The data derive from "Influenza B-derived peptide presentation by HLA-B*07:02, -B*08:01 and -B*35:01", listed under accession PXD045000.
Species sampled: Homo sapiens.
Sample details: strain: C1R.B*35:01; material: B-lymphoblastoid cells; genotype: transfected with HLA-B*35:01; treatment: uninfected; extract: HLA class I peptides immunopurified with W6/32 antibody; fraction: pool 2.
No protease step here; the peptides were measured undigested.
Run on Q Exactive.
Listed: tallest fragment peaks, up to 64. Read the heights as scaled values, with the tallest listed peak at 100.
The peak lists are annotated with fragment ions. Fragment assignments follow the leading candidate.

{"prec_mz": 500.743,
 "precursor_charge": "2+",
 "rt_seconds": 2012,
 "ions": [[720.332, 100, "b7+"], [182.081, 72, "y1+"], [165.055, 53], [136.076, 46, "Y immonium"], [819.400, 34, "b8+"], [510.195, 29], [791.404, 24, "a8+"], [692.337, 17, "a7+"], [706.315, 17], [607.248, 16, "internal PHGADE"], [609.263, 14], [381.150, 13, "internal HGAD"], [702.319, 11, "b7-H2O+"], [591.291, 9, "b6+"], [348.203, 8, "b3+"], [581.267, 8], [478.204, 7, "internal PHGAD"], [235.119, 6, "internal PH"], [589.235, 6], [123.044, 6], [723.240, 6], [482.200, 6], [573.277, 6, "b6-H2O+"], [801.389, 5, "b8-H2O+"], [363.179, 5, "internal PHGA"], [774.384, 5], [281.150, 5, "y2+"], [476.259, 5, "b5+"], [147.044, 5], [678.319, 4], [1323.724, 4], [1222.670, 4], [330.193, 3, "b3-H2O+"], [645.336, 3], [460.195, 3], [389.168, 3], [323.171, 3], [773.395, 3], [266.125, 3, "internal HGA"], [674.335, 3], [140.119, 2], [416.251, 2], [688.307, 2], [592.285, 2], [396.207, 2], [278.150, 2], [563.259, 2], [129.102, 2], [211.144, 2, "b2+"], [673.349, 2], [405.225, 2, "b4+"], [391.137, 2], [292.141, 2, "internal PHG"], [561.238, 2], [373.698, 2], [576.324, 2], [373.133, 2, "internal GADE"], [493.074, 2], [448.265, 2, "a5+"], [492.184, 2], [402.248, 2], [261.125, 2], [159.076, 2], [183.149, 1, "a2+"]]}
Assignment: LPHGADEVY (confident)
Mods: none | Formula: C45H65N11O15 | Calculated mass: 999.4662 Da | Explained intensity: 65% | Cleavages seen: 7 of 8 | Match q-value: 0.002 | From protein: Zinc finger protein 644 (ZNF644, Q9H582) | Residues: 1251-1259 | Observed mass: 999.471 Da